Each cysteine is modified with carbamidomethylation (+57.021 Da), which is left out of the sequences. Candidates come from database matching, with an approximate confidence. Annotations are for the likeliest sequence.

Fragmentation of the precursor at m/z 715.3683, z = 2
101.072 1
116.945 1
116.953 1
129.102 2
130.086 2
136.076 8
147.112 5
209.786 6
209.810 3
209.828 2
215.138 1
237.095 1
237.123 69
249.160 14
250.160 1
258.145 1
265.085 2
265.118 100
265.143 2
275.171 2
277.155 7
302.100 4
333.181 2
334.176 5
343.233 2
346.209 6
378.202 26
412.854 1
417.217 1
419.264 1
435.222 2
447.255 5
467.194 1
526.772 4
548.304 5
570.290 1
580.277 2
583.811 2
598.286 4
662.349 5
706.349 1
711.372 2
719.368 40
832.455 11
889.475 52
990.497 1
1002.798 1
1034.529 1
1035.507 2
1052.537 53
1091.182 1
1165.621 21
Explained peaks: b2 (265.118); a2 (237.123); y10 (1052.537); y9 (889.475); y7 (719.368); b3 (378.202); y11 (1165.621); internal YI-CO (249.160); y8 (832.455); imm. Y (136.076); internal YI (277.155); y3 (346.209); internal IYG (334.176); y4 (447.255); y6 (662.349); y1 (147.112); y5 (548.304); b5 (598.286); y10++ (526.772); y2 (275.171); b5-H2O (580.277); y10-NH3 (1035.507); y1-H2O (129.102); b6 (711.372); y1-NH3 (130.086); a5 (570.290); y10-H2O (1034.529); y2-NH3 (258.145); imm. Q (101.072)
Putative IDs:
* TYIYGIGNTTAQK [99%]
Precursor mass error: -2.0 ppm; Intensity explained: 92%; Bond coverage: 11 of 12; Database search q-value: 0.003; Source protein: Small ribosomal subunit protein uS13 (rpsM, A0A3Q8C8L9); Location: 20-32; Taxon: Liquorilactobacillus hordei; Cleavage: one end was not made by the enzyme; Residues whose order the peaks leave open: T1-Y2

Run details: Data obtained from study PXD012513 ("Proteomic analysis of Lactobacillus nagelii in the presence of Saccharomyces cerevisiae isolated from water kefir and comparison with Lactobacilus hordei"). Sample conditions: organism: Liquorilactobacillus hordei; strain: TMW 1.1822; material: whole culture cells; treatment: none (single culture); time: 10 hour; medium: water kefir medium. Digest: trypsin. MS/MS on Q Exactive HF, fragmentation by HCD.